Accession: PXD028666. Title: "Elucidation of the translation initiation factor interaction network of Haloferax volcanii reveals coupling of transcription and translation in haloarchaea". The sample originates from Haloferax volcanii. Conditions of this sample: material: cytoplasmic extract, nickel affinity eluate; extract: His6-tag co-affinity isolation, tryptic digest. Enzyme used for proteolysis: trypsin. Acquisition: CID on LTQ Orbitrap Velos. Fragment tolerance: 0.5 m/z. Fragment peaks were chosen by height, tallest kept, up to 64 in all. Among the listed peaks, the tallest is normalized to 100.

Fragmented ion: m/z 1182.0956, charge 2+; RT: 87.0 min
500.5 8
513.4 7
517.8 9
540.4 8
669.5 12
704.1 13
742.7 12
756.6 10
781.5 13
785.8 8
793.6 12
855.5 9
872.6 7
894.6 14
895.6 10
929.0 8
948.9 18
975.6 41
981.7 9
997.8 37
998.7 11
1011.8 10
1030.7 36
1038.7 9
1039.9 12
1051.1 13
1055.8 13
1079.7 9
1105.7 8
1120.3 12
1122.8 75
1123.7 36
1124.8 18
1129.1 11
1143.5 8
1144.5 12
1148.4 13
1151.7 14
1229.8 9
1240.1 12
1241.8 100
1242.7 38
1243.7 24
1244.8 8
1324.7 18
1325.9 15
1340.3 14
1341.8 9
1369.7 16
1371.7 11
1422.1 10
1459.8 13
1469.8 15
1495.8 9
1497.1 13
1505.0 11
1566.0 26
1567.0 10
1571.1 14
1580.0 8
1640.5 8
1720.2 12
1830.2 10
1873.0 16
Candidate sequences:
1. AAVEAAREAGLSDVETFETIQR	90%
Formula: C100H163N29O37 | Calculated mass: 2362.1765 Da | Share of listed intensity explained: 42% | Backbone bonds with an ion: 7 of 21 | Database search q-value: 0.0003 | Order taken from the database: A1-A6, A9-L11, S12-D13, V14-E15, F17-R22
Fragment ions:
| m/z | ion |
|---|---|
| 500.5 | y4-17 |
| 513.4 | b6 |
| 669.5 | b7 |
| 781.5 | b8-17 |
| 793.6 | y6 |
| 894.6 | y7 |
| 895.6 | y7 M+1 |
| 1105.7 | y9-17 |
| 1122.8 | y9 |
| 1123.7 | y9 M+1 |
| 1241.8 | b13 |
| 1242.7 | b13 M+1 |
| 1324.7 | y11 |
| 1325.9 | y11 M+1 |
| 1469.8 | b15 |
| 1566.0 | y14 |
| 1567.0 | y14 M+1 |
| 1571.1 | b16 |